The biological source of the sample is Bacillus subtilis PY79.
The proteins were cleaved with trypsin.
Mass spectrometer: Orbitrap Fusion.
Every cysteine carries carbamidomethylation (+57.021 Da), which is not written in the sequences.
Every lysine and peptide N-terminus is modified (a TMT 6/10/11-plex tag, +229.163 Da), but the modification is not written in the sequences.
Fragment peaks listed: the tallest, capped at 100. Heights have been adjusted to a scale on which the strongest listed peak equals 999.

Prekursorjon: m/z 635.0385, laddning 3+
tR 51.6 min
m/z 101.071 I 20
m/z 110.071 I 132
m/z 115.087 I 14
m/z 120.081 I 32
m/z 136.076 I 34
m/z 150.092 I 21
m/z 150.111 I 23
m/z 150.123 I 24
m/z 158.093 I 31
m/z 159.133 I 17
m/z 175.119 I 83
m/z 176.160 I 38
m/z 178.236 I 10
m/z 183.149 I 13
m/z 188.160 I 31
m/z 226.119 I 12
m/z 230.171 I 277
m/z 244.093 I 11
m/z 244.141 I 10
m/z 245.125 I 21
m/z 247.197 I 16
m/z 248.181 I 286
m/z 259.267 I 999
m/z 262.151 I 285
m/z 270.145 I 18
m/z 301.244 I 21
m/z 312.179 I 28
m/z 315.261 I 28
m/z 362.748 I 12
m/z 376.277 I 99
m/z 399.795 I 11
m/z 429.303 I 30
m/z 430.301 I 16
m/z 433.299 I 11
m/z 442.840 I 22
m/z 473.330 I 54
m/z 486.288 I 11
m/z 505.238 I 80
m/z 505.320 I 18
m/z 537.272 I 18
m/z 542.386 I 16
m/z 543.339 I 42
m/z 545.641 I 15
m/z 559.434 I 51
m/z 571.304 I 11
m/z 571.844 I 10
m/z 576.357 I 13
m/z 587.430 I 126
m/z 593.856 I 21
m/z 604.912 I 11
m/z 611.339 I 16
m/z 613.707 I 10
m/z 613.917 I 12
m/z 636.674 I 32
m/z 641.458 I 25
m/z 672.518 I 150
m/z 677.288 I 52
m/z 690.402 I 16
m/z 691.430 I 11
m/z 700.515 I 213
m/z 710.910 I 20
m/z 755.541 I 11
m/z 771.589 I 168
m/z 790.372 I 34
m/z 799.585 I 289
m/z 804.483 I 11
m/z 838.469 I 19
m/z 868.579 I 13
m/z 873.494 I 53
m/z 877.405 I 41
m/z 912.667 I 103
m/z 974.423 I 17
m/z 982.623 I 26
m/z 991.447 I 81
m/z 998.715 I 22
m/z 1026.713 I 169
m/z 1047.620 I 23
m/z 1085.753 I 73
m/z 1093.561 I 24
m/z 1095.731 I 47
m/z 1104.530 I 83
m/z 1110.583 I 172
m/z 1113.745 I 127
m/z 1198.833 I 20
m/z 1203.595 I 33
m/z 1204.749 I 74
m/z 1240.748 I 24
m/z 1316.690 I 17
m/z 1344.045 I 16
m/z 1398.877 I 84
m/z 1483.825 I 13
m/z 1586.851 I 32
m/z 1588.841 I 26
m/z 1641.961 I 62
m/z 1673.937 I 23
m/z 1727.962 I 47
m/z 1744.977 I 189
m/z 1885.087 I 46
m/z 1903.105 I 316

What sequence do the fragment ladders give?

The 3+ precursor at m/z 635.0385 corresponds to a neutral mass of 1902.094 Da.

y ions, from the C-terminus, starting at water plus a proton (19.018):
y1 175.119: +156.101 = R
y2 262.151: +87.032 = S
y4 505.238: +243.087 = a gap that may be D + Q, or E + N, or G + W (this step gives no order)
y6 677.288: +172.050 = a gap that may be D + G (this step gives no order)
y7 790.372: +113.084 = L/I
y8 877.405: +87.033 = S
y9 991.447: +114.042 = N
y10 1104.530: +113.083 = L/I
y11 1203.595: +99.065 = V
y12 1316.690: +113.095 = L/I
From: last y ion; to: whole peptide (MH+); difference: 586.41 = K(+229.16) with the terminal +229.16

We read the b series from the N-terminus, starting from a proton (1.007):
b1 587.430: +586.423 = K(+229.16) with the terminal +229.16
b2 700.515: +113.085 = L/I
b3 799.585: +99.070 = V
b4 912.667: +113.082 = L/I
b5 1026.713: +114.046 = N
b6 1113.745: +87.032 = S
b ion 1398.877: +285.132 = a gap that may be E + R, or V + W (this step gives no order)
b ion 1641.961: +243.084 = a gap that may be D + Q, or E + N, or G + W (this step gives no order)
Between the last b ion and the whole peptide (MH+ - H2O): 243.13 = a gap that may be R + S (this step gives no order)

Together the steps give KLVLNSL{172.050}{243.084}SR, with each open stretch written as its mass. L stands for leucine or isoleucine, which have the same mass.

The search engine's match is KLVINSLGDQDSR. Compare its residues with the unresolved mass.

172.050 = GD (calculated 172.048)
243.084 = QD (calculated 243.086)
Peptide mass: 1902.094 Da (calculated).

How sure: confident, 99%
Fragment annotation: 101.071 [Imm-Q] | 158.093 [y1-NH3] | 175.119 [y1] | 230.171 [cleaved tag] | 244.141 [y2-H2O] | 245.125 [y2-NH3] | 262.151 [y2] | 505.238 [y4] | 559.434 [a1] | 587.430 [b1] | 604.912 [b7-H2O²⁺] | 613.917 [b7²⁺] | 672.518 [a2] | 677.288 [y6] | 691.430 [b9-NH3²⁺] | 700.515 [b2] | 771.589 [a3] | 790.372 [y7] | 799.585 [b3] | 877.405 [y8] | 912.667 [b4] | 974.423 [y9-NH3] | 991.447 [y9] | 998.715 [a5] | 1026.713 [b5] | 1085.753 [a6] | 1095.731 [b6-H2O] | 1104.530 [y10] | 1113.745 [b6] | 1203.595 [y11] | 1316.690 [y12] | 1398.877 [b9] | 1641.961 [b11] | 1903.105 [precursor]